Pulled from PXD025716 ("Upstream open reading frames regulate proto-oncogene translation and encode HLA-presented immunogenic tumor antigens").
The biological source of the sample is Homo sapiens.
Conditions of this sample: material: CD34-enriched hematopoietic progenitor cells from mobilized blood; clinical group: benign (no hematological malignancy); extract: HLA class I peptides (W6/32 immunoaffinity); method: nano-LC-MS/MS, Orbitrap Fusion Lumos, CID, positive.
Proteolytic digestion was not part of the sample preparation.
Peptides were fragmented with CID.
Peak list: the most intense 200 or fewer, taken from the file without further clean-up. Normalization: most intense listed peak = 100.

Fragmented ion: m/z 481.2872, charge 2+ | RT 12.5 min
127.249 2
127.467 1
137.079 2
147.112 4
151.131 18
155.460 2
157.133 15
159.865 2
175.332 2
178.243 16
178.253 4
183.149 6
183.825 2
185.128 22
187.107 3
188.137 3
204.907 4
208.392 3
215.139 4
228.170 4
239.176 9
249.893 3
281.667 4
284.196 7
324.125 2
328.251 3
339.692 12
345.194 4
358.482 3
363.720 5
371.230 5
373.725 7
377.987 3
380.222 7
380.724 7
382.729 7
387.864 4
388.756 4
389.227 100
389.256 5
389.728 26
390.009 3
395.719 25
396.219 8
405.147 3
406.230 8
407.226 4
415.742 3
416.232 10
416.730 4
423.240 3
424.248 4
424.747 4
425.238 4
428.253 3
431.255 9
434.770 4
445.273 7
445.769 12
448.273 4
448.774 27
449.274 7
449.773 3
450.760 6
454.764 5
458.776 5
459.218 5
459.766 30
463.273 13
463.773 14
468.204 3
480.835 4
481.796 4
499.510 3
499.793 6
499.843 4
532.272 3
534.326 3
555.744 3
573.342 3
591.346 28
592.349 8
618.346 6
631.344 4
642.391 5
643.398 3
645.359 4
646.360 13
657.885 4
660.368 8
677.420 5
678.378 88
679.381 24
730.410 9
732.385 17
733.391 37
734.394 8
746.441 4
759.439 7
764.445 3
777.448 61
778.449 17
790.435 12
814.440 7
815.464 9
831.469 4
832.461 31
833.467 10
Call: ALVSGKSTAK
Chance of being right: 99%
Modified residues: none
Monoisotopic mass: 960.5604 Da
Intensity explained: 46%
Cleavages seen: 7 of 9
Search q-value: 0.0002
Species: Homo sapiens
Precursor neutral mass: 960.560 Da
Identified fragments: 147.112 [y1], 157.133 [a2], 185.128 [b2], 187.107 [internal VS], 284.196 [b3], 339.692 [y7(2+)], 371.230 [b4], 380.222 [y8-H2O(2+)], 380.724 [y8-H2O(2+) M+1], 389.227 [y8(2+)], 389.728 [y8(2+) M+1], 406.230 [y4], 428.253 [b5], 445.769 [y9(2+)], 534.326 [y5], 591.346 [y6], 592.349 [y6 M+1], 660.368 [y7-H2O], 678.378 [y7], 679.381 [y7 M+1], 759.439 [y8-H2O], 777.448 [y8], 778.449 [y8 M+1], 815.464 [b9]